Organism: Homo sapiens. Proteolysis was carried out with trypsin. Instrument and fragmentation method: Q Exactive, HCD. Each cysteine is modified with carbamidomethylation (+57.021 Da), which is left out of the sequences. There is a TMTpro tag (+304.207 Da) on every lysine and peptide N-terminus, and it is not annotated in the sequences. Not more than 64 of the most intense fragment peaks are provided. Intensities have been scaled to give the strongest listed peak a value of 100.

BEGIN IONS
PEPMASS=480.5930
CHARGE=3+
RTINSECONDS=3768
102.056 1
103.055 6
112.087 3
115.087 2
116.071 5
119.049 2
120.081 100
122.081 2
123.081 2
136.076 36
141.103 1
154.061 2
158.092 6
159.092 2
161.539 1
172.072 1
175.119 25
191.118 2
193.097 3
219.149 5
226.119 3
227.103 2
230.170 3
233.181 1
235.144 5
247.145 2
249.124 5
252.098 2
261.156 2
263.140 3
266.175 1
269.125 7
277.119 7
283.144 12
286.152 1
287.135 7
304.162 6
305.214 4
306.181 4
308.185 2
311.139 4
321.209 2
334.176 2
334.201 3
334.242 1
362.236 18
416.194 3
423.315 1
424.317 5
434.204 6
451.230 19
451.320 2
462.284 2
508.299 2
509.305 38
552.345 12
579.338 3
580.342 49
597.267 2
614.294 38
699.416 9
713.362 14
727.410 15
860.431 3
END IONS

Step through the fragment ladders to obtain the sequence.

The neutral mass is 1438.757 Da for the 3+ precursor at m/z 480.5930.

y ladder (C-terminus first), start = water + proton (19.018):
y1 175.119: +156.101 = R
y2 304.162: +129.043 = E
y3 451.230: +147.068 = F
y4 614.294: +163.064 = Y
y5 713.362: +99.068 = V
y6 860.431: +147.069 = F
Remainder from the last y ion to MH+: 579.33 = a mass that would fit F + Q, after taking off the terminal +304.21

b series, read from the N-terminus, beginning at a proton (1.007):
b1 362.236: +361.229 = G with the terminal +304.21
b2 509.305: +147.069 = F
b3 580.342: +71.037 = A
b4 727.410: +147.068 = F

The peptide GFAFVYFER is the match, with a theoretical mass of 1438.757 Da.

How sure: 99%
Assignments: immonium F = 120.081; b3 = 580.342; b2 = 509.305; y4 = 614.294; immonium Y = 136.076; y1 = 175.119; y3 = 451.230; b1 = 362.236; b4 = 727.410; y5 = 713.362; a3 = 552.345; internal YF-28 = 283.144; a4 = 699.416; y2-17 = 287.135; internal FE = 277.119; y3-17 = 434.204; y2 = 304.162; y1-17 = 158.092; internal FE-28 = 249.124; internal VY-28 = 235.144; internal FV-28 = 219.149; internal YF = 311.139; whole tag = 305.214; immonium R-17 = 112.087; y6 = 860.431; y3^2 = 226.119; internal VY = 263.140; y4-17 = 597.267; internal FV = 247.145; a1 = 334.242; y2-18 = 286.152; immonium E = 102.056